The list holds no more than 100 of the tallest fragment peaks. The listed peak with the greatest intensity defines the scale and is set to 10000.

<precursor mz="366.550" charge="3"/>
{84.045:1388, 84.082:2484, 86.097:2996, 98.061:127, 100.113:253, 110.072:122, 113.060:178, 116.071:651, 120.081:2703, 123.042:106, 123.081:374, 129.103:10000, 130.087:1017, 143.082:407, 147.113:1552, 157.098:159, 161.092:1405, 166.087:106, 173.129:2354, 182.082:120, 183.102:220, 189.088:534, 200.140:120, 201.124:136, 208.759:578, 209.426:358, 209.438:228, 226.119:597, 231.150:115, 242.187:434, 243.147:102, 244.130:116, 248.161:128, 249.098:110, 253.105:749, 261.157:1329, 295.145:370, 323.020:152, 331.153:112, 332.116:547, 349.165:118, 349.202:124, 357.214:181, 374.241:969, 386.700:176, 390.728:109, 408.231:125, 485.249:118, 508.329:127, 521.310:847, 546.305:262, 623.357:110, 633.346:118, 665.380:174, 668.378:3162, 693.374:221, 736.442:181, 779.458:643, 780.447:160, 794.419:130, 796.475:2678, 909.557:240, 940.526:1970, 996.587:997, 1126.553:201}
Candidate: TSLKFFLNK (prob. 0.99)
Modifications: none; Formula: C53H84N12O13; Monoisotopic mass: 1096.6281 Da; Bond coverage: 8 of 8; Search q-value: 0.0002; Species: Homo sapiens; Neutral mass: 1096.628 Da
Annotated peaks:
y1-H2O 129.103
y5 668.378
immonium L/I 86.097
immonium F 120.081
y6 796.475
immonium K-NH3 84.082
int SL-CO 173.129
y1 147.113
a2 161.092
y2 261.157
y1-NH3 130.087
y8 996.587
y3 374.241
y4 521.310
b2 189.088
int LK 242.187
int FF 295.145
y7 909.557
y3-NH3 357.214
int SL 201.124
int FFL 408.231
y2-NH3 244.130
y2-H2O 243.147

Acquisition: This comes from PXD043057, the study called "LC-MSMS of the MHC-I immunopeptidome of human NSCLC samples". This sample is of Homo sapiens origin. Recorded for this sample: material: lung tumor tissue; clinical group: non-small cell lung carcinoma; extract: MHC class I immunoprecipitation (W6/32), eluted peptides. Note that the peptides were measured with no protease digestion. The instrument was orbitrap.